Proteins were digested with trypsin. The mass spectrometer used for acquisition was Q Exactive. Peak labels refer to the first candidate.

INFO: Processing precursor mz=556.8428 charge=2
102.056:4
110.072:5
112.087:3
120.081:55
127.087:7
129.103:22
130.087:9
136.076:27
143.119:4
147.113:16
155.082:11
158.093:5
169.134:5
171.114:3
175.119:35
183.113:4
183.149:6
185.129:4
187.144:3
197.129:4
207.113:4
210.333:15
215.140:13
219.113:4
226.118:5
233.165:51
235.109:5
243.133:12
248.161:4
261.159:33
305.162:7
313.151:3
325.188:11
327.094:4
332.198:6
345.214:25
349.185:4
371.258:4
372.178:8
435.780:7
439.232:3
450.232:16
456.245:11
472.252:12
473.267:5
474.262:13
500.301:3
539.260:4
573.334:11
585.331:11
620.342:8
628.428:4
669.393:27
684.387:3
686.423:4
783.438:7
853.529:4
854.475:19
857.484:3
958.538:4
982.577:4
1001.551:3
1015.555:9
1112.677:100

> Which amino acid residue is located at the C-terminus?
Arginine [R].

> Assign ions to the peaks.
102.06 imm E
112.09 imm R-NH3
158.09 y1-NH3
175.12 y1
215.14 a2
243.13 b2
371.26 y6++
372.18 b3
435.78 y7++
500.30 y8++
628.43 y5
669.39 b6
853.53 y7-NH3
982.58 y8-NH3
1112.68 precursor

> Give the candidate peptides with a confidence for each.
1. IEELIAIRR 99%

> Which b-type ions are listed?
b2, b3 and b6.